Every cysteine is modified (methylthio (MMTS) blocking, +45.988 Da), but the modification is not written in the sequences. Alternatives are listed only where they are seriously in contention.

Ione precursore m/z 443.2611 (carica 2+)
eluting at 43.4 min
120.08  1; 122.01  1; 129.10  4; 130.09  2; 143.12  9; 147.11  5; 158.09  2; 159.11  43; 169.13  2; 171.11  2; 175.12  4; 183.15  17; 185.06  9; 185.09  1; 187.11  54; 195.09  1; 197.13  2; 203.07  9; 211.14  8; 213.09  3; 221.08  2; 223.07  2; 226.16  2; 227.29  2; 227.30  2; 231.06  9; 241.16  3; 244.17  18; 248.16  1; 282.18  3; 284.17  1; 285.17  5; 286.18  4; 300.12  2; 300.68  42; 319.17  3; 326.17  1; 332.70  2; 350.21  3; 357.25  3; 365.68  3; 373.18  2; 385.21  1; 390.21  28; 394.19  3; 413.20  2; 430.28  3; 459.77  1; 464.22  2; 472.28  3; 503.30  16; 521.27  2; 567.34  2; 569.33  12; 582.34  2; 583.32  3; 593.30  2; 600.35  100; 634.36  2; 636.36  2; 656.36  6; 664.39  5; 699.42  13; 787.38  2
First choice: SVVPIASGR (prob. 0.99)
Modified residues: none
Molecular formula: C38H68N12O12
Calculated monoisotopic mass: 884.5080 Da
Precursor error: -0.4 ppm
Assigned peaks:
600.35 → y6
187.11 → b2
159.11 → a2
300.68 → y6(2+)
390.21 → y4
183.15 → PI-CO internal
503.30 → y5
699.42 → y7
211.14 → PI internal
286.18 → b3
175.12 → y1
583.32 → y6-NH3
319.17 → y3
350.21 → y7(2+)
282.18 → PIA internal
582.34 → y6-H2O
197.13 → VP internal
158.09 → y1-NH3
373.18 → y4-NH3
169.13 → VP-CO internal

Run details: The sample originates from Arabidopsis thaliana. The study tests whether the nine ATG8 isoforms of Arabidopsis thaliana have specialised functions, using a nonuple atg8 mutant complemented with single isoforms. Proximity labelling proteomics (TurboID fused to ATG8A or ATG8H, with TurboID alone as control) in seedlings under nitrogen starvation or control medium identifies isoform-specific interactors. Experimental condition: strain: Col-0; material: seedlings, 7-day-old; extract: streptavidin pull-down of biotinylated proteins, on-bead trypsin digest. The proteins were cleaved with trypsin. Spectra from Orbitrap Exploris 480, fragmentation method HCD.